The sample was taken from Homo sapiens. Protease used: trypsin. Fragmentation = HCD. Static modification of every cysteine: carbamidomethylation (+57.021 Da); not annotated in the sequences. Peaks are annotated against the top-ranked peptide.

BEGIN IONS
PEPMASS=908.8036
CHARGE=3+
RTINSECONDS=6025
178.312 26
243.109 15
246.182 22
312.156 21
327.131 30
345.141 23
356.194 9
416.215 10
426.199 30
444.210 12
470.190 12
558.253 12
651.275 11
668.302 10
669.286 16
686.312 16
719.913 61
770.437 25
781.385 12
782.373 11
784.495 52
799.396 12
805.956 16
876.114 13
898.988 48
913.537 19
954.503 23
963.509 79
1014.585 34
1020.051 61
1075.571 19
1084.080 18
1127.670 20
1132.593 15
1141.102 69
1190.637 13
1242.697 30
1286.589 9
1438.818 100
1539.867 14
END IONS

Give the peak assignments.
246.182 is y2 +VK, 784.495 is y7, 913.537 is y8 +E, 1014.585 is y9 +T, 1127.670 is y10 +L, 1242.697 is y11 +N(deam), 1438.818 is y13 +PV, 719.913 is y13++, 1539.867 is y14 +T, 770.437 is y14++, 805.956 is y15++ +A, 898.988 is y17++ +GE, 963.509 is y18++ +E, 1020.051 is y19++ +I, 1084.080 is y20++ +Q, 1141.102 is y21++ +N, 1190.637 is y22++ +V, 345.141 is b4, 444.210 is b5 +V, 558.253 is b6 +N, 686.312 is b7 +Q, 799.396 is b8 +I, 1286.589 is b13, 954.503 is y18-H2O++, 1075.571 is y20-NH3++, 1132.593 is y21-NH3++, 327.131 is b4-H2O, 426.199 is b5-H2O, 668.302 is b7-H2O, 669.286 is b7-NH3, 781.385 is b8-H2O, 782.373 is b8-NH3, 416.215 is a5, 243.109 is int. NQ, 312.156 is int. PVN(deam), 356.194 is int. NQI

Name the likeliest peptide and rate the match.
ADGTVNQIEGEATPVN(deam)LTEPAKLEVK, probability 99%